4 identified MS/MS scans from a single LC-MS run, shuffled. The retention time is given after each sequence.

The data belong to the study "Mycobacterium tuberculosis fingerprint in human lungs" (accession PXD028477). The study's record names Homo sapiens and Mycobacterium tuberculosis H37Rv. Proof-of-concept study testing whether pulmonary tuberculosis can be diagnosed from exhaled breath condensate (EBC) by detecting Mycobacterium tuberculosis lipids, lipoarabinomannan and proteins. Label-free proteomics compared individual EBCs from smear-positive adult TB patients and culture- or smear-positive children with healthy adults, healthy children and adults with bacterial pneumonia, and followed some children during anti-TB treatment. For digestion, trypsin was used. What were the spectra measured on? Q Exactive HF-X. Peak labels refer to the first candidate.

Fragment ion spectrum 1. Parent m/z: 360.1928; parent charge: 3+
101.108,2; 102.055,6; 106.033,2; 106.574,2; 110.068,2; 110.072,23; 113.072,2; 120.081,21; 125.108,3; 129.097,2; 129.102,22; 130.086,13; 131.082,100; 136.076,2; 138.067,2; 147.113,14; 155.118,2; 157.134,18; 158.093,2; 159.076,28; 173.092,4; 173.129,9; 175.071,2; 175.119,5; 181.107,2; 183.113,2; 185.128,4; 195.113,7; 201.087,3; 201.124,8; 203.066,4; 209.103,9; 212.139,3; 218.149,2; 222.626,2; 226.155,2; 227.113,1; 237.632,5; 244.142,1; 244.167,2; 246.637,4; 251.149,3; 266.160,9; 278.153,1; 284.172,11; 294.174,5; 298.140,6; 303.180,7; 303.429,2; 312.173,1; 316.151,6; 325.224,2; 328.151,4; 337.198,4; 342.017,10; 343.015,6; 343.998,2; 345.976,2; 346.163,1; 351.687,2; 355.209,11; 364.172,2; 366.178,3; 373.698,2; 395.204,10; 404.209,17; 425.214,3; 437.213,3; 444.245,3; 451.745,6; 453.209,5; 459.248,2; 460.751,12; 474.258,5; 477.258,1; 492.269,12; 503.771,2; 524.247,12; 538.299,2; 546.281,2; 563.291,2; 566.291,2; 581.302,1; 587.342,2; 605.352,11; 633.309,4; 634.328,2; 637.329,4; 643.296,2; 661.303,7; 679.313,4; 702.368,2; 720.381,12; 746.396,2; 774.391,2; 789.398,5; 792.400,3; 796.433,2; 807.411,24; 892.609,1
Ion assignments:
147.113 → y1 +K
284.172 → y2 +H
355.209 → y3 +A
492.269 → y4 +H
246.637 → y4^2
605.352 → y5 +L
303.180 → y5^2
720.381 → y6 +D
807.411 → y7 +S
404.209 → y7^2
460.751 → y8^2 +L
159.076 → b2 +SA
129.102 → y1-18
130.086 → y1-17
266.160 → y2-18
337.198 → y3-18
474.258 → y4-18
702.368 → y6-18
351.687 → y6-18^2
789.398 → y7-18
395.204 → y7-18^2
451.745 → y8-18^2
131.082 → a2
244.167 → a3
157.134 → internal AL-28
173.129 → internal LS-28
175.071 → internal SD-28
181.107 → internal HA-28
183.113 → internal LS-18
185.128 → internal AL
201.124 → internal LS
203.066 → internal SD
209.103 → internal HA
251.149 → internal LH
298.140 → internal LSD-18
316.151 → internal LSD
346.163 → internal HAH
366.178 → internal DLH
437.213 → internal DLHA
453.209 → internal SDLH
459.248 → internal LHAH
101.108 → K immonium
110.072 → H immonium
Leading candidate: SALSDLHAHK
Assignment confidence: 0.99
Retention time: 16.7 min

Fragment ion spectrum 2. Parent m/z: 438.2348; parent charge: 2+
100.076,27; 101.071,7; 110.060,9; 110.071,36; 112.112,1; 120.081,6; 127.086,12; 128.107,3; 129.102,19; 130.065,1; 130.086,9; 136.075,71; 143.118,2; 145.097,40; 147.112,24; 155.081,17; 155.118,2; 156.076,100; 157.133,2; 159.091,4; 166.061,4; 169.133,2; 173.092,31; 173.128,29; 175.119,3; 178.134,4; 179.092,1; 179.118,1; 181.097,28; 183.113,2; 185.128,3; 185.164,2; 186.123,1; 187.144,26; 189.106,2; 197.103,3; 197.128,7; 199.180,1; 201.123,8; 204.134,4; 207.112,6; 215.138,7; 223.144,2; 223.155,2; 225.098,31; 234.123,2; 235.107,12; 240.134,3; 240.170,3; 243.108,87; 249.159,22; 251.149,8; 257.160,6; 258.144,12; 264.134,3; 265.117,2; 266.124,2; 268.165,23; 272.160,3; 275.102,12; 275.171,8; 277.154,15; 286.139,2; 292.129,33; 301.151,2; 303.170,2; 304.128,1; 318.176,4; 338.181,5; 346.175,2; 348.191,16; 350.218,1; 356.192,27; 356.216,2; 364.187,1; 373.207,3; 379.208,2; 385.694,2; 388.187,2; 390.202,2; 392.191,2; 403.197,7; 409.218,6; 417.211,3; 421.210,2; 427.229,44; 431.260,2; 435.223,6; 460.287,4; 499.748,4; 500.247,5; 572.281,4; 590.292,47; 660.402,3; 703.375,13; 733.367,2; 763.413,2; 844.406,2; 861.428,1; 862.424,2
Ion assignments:
156.076 → y1 +H
243.108 → y2 +S
356.192 → y3 +L
427.229 → y4 +A
590.292 → y5 +Y
703.375 → y6 +L
173.092 → b2 +AT
225.098 → y2-18
338.181 → y3-18
409.218 → y4-18
572.281 → y5-18
155.081 → b2-18
268.165 → b3-18
145.097 → a2
157.133 → internal AL-28
173.128 → internal LS-28
183.113 → internal LS-18
185.128 → internal AL
187.144 → internal TL-28
197.128 → internal TL-18
201.123 → internal LS
207.112 → internal YA-28
215.138 → internal TL
235.107 → internal YA
249.159 → internal LY-28
272.160 → internal ALS
277.154 → internal LY
348.191 → internal LYA
435.223 → internal YALS
110.071 → H immonium
136.075 → Y immonium
Leading candidate: ATLYALSH
Assignment confidence: 0.99
Retention time: 29.7 min

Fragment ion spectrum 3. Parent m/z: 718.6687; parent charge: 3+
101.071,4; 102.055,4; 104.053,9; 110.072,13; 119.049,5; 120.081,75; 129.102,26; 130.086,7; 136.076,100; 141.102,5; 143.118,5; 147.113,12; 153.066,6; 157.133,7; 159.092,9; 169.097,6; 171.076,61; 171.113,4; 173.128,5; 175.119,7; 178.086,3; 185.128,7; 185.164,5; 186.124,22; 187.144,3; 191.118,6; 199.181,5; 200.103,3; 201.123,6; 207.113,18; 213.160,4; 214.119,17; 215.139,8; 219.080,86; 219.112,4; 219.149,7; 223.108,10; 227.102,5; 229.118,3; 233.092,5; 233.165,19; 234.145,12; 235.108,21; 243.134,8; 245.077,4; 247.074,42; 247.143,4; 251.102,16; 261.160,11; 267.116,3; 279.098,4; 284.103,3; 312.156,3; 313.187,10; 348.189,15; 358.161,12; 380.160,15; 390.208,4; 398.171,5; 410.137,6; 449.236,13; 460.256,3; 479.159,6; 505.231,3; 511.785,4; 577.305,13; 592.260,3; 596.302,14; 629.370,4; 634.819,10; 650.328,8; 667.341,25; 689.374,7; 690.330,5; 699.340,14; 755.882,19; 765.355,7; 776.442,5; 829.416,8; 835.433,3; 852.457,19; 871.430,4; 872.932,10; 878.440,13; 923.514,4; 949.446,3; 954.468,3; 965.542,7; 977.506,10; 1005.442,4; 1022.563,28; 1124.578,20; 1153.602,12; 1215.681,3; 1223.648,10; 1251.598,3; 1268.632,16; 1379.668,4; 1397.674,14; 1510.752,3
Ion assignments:
147.113 → y1 +K
234.145 → y2 +S
348.189 → y3 +N
449.236 → y4 +T
596.302 → y5 +F
667.341 → y6 +A
852.457 → y7 +K[Carbamidomethyl]
965.542 → y8 +L
1022.563 → y9 +G
511.785 → y9^2
1153.602 → y10 +M
577.305 → y10^2
1268.632 → y11 +D
634.819 → y11^2
1397.674 → y12 +E
699.340 → y12^2
1510.752 → y13 +L
755.882 → y13^2
829.416 → y14^2 +F
872.932 → y15^2 +S
954.468 → y16^2 +Y
247.074 → b2 +DM
410.137 → b3 +Y
129.102 → y1-18
130.086 → y1-17
835.433 → y7-17
1251.598 → y11-17
1379.668 → y12-18
690.330 → y12-18^2
479.159 → b4-18
219.080 → a2
143.118 → internal GL-28
171.113 → internal GL
191.118 → internal AF-28
207.113 → internal SF-28
215.139 → internal LE-28
219.112 → internal AF
223.108 → internal YS-28
233.092 → internal YS-18
233.165 → internal FL-28
235.108 → internal SF
243.134 → internal LE
245.077 → internal ED
251.102 → internal YS
261.160 → internal FL
358.161 → internal LED
380.160 → internal YSF-18
398.171 → internal YSF
505.231 → internal FLED
102.055 → E immonium
104.053 → M immonium
120.081 → F immonium
136.076 → Y immonium
Leading candidate: DMYSFLEDMGLK[Carbamidomethyl]AFTNSK
Assignment confidence: 0.90
Retention time: 68.8 min

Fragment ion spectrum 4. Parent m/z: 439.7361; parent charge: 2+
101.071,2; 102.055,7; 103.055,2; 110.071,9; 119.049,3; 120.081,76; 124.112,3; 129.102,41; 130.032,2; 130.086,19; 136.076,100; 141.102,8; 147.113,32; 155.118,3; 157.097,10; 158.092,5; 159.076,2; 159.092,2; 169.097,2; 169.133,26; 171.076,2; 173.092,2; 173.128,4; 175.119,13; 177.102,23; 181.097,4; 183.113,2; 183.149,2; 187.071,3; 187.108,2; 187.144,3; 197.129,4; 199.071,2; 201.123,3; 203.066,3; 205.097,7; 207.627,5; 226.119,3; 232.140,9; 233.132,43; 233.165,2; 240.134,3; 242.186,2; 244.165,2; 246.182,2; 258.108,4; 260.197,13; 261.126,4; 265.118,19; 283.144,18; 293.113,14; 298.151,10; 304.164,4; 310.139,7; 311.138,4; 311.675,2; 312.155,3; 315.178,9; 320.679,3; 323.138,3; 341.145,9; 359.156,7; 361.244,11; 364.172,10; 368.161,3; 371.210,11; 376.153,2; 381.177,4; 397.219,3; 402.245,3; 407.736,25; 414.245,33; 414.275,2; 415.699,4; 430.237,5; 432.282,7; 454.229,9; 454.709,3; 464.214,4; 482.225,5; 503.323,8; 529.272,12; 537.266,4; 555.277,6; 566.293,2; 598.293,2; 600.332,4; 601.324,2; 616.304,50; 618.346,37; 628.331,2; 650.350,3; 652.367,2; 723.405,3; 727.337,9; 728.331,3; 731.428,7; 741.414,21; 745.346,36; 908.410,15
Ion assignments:
147.113 → y1 +K
260.197 → y2 +L
361.244 → y3 +T
432.282 → y4 +A
503.323 → y5 +A
618.346 → y6 +D
731.428 → y7 +I
261.126 → b2 +M[Oxidation]I
376.153 → b3 +D
129.102 → y1-18
130.086 → y1-17
242.186 → y2-18
414.275 → y4-18
600.332 → y6-18
601.324 → y6-17
197.129 → b2-64
312.155 → b3-64
454.229 → b5-64
555.277 → b6-64
233.132 → a2
407.736 → precursor-64^2
Leading candidate: M[Oxidation]IDAATLK
Assignment confidence: 0.99
Retention time: 22.2 min